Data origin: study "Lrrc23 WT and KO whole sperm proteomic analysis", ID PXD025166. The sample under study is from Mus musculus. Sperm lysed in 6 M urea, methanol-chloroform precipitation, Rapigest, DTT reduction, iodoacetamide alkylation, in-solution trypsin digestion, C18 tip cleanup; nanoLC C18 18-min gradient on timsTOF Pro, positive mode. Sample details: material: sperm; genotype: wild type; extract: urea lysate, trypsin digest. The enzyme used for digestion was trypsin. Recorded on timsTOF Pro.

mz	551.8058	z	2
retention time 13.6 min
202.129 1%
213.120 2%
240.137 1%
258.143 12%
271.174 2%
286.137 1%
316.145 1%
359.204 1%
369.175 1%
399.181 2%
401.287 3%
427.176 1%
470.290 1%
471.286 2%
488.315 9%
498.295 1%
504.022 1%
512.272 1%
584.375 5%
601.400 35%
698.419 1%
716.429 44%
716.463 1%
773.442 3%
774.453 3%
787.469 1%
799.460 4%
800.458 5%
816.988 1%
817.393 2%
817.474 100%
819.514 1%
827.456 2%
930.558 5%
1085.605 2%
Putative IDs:
1. (cam)-DLTDISLLR: 0.80
2. D(cam)LTDISLLR: 0.05
Too few site-determining ions to place the modification firmly.
From protein: Leucine-rich repeat-containing protein 23 (Lrrc23, O35125)
Protein positions: 77-85
Organism: Mus musculus
Peaks accounted for, taking the likeliest candidate: 401.287 [y3] | 488.315 [y4] | 601.400 [y5] | 716.429 [y6] | 817.474 [y7] | 930.558 [y8] | 286.137 [b2] | 271.174 [y2-17] | 471.286 [y4-17] | 584.375 [y5-17] | 698.419 [y6-18] | 799.460 [y7-18] | 800.458 [y7-17] | 369.175 [b3-18] | 258.143 [a2]